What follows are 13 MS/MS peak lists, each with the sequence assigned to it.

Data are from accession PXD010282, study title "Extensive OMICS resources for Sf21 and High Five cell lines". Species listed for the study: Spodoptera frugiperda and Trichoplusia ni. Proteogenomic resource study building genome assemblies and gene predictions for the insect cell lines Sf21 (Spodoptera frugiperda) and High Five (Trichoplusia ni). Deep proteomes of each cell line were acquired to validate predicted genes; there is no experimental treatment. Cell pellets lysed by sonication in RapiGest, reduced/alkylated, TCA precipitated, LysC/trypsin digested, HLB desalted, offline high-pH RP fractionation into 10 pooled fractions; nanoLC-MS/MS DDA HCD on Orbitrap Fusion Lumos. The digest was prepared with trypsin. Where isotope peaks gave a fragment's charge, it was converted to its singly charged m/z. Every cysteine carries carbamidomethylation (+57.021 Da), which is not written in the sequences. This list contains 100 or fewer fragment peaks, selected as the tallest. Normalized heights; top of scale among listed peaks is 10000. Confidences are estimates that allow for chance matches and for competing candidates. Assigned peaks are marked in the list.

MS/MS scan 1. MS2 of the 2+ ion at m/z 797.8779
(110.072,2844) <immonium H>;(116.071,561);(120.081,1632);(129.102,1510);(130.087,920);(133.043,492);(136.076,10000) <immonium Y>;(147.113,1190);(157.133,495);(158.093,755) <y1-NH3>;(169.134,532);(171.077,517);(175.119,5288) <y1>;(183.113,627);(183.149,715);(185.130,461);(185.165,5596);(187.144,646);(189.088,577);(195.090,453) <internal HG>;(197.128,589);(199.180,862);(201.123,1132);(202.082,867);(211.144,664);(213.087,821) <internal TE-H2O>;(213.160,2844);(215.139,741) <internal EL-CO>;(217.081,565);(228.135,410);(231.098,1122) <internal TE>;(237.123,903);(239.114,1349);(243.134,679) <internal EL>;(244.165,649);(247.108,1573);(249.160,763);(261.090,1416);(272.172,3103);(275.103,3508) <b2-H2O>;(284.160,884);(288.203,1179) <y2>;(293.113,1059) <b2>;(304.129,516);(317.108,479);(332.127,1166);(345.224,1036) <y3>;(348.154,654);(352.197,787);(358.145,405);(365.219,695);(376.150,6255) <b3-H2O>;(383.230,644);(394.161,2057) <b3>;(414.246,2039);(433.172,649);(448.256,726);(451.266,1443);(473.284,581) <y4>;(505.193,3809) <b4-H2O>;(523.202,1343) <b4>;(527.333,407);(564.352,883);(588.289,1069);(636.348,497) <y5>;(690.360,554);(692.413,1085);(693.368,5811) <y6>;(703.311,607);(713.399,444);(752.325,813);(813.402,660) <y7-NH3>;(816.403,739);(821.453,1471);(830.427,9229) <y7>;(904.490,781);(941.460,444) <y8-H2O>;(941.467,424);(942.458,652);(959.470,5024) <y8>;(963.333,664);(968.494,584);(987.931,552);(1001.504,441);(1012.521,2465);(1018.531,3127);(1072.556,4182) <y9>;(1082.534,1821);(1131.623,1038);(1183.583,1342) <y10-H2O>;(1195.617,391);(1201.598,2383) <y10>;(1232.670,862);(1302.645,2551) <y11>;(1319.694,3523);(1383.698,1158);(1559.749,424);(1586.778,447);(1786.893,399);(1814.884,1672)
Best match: [Acetyl]-SYTELEHGYQGLR
Estimated probability: 99%
Modified residues: acetylation on the N-terminus | Backbone bonds with an ion: 11 of 12

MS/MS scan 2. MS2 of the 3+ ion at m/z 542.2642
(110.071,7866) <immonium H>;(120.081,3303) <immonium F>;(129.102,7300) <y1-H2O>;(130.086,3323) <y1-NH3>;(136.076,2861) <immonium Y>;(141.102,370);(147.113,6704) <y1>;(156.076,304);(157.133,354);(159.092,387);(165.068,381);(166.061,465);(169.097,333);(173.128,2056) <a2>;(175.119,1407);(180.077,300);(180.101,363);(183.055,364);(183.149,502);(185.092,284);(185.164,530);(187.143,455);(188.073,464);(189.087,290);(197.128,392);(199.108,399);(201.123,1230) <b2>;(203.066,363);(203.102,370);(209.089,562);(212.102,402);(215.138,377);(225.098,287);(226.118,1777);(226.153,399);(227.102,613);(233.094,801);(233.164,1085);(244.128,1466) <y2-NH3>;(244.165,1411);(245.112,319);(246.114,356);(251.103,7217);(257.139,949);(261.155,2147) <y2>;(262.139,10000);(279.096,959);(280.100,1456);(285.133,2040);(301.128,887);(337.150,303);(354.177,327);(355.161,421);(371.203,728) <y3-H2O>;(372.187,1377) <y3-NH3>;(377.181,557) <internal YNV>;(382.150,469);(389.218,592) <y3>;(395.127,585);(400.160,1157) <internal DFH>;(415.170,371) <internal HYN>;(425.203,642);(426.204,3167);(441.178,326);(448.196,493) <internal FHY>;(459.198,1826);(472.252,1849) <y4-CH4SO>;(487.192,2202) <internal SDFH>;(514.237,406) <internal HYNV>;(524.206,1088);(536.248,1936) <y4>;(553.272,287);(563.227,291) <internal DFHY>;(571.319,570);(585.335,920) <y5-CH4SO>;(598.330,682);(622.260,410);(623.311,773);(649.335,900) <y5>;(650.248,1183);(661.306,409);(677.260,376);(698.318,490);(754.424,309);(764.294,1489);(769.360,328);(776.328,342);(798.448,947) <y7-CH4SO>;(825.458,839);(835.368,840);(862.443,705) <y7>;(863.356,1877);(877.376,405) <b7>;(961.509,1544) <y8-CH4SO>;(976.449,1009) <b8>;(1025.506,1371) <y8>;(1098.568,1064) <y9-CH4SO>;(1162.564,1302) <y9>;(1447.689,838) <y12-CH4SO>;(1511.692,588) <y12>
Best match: ISDFHYNVIM[Oxidation]QNK
Estimated probability: 99%
Modified residues: oxidation on M10 | Backbone bonds with an ion: 11 of 12

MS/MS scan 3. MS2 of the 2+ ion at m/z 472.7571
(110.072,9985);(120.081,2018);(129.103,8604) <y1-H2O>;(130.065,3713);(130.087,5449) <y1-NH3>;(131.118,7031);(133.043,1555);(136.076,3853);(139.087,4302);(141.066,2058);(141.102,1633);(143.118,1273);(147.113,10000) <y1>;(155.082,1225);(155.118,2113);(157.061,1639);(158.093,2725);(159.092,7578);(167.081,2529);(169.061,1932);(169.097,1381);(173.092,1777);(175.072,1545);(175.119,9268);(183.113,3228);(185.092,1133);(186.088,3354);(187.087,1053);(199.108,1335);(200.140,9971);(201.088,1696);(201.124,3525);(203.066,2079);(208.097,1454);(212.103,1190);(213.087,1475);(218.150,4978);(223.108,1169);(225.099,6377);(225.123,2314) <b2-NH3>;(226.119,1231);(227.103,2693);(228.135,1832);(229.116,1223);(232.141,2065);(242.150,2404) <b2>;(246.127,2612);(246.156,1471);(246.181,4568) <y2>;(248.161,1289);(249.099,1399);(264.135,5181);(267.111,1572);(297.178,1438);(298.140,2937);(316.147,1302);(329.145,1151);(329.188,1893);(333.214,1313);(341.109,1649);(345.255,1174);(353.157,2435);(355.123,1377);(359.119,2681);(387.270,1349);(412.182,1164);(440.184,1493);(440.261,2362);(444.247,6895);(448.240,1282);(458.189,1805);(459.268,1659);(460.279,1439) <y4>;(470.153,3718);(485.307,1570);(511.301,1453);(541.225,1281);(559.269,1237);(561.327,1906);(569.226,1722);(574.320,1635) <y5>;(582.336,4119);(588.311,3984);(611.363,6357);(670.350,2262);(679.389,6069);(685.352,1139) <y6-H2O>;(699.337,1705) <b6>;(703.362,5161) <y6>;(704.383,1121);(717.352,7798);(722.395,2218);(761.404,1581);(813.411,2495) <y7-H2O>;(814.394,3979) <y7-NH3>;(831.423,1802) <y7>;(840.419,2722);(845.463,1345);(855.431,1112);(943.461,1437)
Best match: LQENDVVK
Estimated probability: 99%
Modified residues: none | Backbone bonds with an ion: 6 of 7

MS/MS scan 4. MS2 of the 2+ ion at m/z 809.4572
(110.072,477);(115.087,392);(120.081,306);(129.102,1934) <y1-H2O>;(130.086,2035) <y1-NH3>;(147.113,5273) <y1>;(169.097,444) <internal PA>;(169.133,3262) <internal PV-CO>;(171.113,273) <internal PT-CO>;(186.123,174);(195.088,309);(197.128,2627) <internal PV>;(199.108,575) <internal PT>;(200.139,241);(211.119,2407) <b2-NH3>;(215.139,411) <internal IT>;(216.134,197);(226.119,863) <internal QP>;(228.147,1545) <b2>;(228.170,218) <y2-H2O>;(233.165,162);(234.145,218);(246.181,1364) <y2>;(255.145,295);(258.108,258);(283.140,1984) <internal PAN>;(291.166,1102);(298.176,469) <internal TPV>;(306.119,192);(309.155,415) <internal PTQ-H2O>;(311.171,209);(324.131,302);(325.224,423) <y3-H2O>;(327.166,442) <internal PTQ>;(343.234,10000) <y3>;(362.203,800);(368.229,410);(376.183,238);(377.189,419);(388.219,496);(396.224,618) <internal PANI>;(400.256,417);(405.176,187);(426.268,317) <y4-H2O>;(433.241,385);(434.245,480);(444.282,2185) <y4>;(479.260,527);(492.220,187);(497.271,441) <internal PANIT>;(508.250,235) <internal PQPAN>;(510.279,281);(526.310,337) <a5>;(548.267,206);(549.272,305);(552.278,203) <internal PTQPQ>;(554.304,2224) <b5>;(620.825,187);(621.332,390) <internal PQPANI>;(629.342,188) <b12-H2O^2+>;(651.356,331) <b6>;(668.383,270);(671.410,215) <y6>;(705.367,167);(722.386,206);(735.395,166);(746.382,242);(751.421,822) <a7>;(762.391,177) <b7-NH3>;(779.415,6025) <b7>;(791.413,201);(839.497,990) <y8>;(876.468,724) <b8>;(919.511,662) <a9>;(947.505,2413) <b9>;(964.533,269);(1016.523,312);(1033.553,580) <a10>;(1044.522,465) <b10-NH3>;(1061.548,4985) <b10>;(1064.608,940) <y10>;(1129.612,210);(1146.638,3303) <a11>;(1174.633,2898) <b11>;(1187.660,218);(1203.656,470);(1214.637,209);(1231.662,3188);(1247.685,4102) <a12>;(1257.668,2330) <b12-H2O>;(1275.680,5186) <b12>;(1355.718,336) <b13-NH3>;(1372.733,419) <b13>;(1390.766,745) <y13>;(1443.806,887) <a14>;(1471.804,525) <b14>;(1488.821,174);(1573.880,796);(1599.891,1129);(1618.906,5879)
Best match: ARPTQPQPANITPVK
Estimated probability: 99%
Modified residues: none | Backbone bonds with an ion: 11 of 14

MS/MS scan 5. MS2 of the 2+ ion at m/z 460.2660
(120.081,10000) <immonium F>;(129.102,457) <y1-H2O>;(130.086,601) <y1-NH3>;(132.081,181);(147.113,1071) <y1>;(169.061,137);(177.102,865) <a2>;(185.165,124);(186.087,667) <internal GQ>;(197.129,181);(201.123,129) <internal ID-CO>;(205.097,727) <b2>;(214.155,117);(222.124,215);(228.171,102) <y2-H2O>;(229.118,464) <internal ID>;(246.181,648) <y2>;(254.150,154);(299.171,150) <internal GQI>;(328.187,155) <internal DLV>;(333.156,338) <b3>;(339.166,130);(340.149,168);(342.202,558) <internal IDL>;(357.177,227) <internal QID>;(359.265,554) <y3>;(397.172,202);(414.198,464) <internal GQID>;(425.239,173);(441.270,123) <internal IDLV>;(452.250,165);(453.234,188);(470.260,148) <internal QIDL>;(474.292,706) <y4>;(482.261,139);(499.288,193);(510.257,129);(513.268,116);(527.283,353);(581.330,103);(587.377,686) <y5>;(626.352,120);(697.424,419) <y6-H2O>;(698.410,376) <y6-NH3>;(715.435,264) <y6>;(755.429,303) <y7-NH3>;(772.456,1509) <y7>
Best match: FGQIDLVK
Estimated probability: 99%
Modified residues: none | Backbone bonds with an ion: 7 of 7

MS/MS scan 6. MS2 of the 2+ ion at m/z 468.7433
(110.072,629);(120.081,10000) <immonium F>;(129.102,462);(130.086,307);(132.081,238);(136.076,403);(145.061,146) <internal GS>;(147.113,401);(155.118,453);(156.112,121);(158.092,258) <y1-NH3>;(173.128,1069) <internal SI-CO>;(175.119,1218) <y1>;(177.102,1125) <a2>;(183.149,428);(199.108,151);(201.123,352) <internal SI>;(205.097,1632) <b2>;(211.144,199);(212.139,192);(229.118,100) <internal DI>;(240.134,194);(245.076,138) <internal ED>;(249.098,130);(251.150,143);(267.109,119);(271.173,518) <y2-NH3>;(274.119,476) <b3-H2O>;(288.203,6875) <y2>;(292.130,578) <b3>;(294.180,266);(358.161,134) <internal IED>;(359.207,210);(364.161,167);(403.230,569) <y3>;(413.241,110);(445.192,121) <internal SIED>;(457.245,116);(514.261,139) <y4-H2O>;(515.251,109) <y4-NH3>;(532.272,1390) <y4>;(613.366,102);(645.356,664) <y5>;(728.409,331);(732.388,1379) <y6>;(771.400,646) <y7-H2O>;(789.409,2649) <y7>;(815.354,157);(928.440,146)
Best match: FGSIEDIR
Estimated probability: 99%
Modified residues: none | Backbone bonds with an ion: 7 of 7

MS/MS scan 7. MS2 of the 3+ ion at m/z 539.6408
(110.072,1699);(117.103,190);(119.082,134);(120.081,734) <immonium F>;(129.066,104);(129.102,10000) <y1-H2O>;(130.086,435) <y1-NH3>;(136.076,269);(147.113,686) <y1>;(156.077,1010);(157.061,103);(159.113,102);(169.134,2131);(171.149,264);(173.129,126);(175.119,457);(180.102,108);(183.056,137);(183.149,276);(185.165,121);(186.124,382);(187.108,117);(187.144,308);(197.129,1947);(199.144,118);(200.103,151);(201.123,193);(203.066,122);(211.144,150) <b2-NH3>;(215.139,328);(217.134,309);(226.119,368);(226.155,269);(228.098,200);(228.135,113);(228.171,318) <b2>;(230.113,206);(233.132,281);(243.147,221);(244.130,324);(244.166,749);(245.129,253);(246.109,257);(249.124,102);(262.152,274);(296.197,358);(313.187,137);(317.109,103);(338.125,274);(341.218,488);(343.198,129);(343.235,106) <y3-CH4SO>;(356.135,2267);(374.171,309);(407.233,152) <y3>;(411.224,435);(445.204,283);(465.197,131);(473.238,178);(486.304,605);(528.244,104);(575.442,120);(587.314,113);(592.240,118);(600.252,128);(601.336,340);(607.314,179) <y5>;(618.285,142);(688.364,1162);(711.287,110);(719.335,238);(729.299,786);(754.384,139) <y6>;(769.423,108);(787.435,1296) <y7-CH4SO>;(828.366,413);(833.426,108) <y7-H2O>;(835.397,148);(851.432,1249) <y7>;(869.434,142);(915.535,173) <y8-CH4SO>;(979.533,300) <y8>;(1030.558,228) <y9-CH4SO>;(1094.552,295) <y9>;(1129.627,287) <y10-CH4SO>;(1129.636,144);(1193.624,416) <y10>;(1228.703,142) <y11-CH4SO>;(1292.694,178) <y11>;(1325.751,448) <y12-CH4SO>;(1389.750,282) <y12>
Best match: VKPVVDKPFAEM[Oxidation]LK
Estimated probability: 90%
Modified residues: oxidation on M12 | Backbone bonds with an ion: 10 of 13

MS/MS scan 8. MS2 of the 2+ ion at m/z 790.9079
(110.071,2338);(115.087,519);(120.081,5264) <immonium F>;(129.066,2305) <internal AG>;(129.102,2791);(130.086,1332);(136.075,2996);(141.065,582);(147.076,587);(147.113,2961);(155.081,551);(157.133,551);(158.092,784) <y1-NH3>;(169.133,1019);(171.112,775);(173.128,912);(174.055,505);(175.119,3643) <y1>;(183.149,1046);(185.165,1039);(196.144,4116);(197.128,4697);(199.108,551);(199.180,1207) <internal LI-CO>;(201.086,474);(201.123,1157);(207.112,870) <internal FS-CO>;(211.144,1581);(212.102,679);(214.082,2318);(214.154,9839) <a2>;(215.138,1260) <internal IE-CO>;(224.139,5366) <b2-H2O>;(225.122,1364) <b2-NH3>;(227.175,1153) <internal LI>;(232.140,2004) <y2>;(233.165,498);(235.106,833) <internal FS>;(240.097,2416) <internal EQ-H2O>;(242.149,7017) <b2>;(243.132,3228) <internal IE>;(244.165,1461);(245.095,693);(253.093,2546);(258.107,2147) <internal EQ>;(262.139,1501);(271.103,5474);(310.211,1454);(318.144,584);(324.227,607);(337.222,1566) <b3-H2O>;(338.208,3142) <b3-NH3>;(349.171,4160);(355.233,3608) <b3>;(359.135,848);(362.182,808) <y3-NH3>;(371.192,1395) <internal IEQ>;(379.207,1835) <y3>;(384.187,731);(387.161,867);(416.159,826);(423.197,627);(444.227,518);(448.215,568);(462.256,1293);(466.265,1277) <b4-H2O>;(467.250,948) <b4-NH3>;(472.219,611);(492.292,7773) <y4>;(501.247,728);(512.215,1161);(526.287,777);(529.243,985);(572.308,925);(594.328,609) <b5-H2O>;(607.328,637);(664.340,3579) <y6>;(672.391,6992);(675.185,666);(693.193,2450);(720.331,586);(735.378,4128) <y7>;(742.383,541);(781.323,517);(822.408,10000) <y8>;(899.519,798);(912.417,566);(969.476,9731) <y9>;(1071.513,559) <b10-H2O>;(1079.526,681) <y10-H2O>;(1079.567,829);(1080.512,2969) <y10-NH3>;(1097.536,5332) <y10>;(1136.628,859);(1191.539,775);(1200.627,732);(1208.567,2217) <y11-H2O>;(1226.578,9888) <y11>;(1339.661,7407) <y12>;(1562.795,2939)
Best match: QLIEQFSAGDLFGR
Estimated probability: 99%
Modified residues: none | Backbone bonds with an ion: 11 of 13

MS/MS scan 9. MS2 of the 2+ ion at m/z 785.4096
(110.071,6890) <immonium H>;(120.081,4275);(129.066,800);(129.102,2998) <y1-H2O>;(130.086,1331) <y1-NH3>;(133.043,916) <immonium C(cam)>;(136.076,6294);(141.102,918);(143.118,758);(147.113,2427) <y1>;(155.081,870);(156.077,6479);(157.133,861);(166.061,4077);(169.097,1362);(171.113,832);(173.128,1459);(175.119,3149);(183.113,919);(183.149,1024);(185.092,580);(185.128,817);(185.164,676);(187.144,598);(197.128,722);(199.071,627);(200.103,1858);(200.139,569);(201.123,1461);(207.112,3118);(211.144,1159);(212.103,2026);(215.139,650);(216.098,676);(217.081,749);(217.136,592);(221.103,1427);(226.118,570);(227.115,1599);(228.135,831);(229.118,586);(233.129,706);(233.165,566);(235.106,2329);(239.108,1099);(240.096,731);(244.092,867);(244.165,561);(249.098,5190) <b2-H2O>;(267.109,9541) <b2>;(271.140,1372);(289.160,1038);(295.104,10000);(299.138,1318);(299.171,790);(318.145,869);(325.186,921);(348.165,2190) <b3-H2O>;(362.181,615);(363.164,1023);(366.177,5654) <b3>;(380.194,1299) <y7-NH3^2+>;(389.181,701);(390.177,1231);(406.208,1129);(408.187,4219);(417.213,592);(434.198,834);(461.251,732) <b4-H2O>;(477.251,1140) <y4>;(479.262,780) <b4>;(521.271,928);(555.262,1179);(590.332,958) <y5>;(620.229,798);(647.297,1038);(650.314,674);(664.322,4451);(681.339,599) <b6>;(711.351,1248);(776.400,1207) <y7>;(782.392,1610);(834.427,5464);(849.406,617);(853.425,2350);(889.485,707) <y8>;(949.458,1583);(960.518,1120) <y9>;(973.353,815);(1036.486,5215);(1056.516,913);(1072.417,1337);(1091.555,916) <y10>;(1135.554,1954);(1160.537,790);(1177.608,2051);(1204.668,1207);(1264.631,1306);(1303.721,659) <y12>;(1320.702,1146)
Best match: EHVLMALADLCAVK
Estimated probability: 98%
Modified residues: only the fixed ones | Backbone bonds with an ion: 9 of 13

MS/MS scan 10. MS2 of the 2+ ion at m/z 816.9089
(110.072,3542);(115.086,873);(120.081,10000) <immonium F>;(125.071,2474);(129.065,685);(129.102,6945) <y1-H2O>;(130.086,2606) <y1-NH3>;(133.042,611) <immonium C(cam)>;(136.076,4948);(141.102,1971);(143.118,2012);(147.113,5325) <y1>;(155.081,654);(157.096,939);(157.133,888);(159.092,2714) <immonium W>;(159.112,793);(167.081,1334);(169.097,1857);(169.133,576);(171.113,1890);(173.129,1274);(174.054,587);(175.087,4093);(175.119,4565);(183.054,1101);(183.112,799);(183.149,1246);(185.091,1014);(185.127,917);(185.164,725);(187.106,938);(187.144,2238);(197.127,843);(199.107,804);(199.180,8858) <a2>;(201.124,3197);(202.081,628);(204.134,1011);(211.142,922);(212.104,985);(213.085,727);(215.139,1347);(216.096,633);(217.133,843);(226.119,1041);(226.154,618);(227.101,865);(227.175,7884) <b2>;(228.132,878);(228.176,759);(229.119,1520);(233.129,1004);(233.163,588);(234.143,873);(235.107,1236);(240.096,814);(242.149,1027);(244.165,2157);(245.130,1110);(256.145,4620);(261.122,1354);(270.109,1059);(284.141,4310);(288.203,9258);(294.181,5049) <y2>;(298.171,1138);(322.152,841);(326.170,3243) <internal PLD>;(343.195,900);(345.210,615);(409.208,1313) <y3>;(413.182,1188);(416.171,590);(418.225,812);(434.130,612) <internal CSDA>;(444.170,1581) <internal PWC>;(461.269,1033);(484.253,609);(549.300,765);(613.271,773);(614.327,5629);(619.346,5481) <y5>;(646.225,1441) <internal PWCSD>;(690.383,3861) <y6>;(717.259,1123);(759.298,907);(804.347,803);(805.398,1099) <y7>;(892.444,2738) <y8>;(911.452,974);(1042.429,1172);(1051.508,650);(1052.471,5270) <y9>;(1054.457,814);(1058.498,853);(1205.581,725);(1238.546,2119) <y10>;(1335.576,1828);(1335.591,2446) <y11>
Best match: LLAPWCSDAPLDFK
Estimated probability: 99%
Modified residues: only the fixed ones | Backbone bonds with an ion: 11 of 13

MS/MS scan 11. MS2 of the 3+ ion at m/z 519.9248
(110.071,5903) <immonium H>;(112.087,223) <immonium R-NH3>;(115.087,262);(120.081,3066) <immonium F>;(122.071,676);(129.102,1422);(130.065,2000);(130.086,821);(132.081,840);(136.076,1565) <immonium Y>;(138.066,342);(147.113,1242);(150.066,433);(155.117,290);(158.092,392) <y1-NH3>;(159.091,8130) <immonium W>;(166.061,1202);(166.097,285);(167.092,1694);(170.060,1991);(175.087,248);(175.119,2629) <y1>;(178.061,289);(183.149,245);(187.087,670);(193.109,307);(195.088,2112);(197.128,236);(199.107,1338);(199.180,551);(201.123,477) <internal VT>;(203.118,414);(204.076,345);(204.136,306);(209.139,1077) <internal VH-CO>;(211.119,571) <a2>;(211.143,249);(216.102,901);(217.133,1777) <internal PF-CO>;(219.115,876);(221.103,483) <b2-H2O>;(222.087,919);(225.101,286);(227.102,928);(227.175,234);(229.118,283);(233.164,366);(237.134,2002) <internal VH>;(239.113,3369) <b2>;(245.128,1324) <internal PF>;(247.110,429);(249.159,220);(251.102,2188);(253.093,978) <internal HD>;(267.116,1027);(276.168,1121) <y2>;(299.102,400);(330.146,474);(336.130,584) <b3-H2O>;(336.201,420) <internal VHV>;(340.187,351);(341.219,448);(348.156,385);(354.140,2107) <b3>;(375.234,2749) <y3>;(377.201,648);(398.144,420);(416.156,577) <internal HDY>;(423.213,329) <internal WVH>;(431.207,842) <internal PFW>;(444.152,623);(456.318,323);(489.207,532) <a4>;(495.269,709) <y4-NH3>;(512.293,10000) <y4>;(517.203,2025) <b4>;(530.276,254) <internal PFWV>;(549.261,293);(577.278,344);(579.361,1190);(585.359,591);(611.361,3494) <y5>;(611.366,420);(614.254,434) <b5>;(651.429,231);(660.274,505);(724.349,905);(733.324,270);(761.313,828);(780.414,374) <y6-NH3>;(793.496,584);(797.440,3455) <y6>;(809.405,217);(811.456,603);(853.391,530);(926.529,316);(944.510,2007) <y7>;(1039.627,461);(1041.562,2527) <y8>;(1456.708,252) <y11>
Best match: THDYPFWVHVTR
Estimated probability: 99%
Modified residues: none | Backbone bonds with an ion: 11 of 11

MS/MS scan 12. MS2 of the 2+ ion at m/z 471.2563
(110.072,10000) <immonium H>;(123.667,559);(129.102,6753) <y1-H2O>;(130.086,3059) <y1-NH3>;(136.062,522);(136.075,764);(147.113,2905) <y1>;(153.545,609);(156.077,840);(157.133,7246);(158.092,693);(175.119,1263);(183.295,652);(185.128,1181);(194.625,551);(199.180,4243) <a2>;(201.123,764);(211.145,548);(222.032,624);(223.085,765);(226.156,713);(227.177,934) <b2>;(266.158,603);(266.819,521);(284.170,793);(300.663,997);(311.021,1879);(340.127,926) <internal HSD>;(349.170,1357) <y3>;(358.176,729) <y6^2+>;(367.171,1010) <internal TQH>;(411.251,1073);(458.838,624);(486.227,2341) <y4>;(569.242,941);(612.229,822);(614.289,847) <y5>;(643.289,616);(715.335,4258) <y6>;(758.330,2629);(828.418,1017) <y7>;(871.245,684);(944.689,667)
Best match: ILTQHSDK
Estimated probability: 99%
Modified residues: none | Backbone bonds with an ion: 6 of 7

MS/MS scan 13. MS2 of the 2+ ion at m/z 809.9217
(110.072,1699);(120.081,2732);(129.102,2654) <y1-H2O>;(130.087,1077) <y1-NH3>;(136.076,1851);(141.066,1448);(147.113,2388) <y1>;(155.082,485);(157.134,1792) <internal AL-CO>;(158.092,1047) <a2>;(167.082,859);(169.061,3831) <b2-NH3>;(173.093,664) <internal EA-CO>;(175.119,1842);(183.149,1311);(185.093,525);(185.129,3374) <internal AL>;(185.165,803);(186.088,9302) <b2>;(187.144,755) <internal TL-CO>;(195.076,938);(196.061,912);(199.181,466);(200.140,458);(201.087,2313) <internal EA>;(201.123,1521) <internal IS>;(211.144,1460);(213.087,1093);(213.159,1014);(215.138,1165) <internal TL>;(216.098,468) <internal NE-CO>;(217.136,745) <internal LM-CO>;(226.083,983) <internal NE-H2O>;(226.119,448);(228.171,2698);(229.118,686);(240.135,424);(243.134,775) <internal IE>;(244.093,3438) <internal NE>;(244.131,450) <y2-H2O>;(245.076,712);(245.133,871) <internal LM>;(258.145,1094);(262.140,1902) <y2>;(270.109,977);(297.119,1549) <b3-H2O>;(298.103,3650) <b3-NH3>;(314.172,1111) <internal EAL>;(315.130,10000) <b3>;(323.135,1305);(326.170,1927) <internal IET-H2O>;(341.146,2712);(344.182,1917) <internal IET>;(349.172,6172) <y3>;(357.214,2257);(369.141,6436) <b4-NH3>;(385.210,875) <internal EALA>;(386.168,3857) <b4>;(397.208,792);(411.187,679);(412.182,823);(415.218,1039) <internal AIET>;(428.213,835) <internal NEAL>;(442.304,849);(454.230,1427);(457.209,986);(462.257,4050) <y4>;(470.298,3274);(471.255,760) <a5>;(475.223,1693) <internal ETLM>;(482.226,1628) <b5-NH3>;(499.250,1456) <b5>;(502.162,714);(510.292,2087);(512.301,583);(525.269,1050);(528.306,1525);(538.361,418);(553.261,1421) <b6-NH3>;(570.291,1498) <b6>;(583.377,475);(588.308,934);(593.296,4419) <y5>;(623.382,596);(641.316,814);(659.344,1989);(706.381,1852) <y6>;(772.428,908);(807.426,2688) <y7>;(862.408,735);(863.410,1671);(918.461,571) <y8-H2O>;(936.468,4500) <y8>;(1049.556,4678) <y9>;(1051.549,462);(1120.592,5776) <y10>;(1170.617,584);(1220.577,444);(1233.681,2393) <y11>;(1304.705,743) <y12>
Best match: ANEALAIETLMISDK
Estimated probability: 99%
Modified residues: none | Backbone bonds with an ion: 13 of 14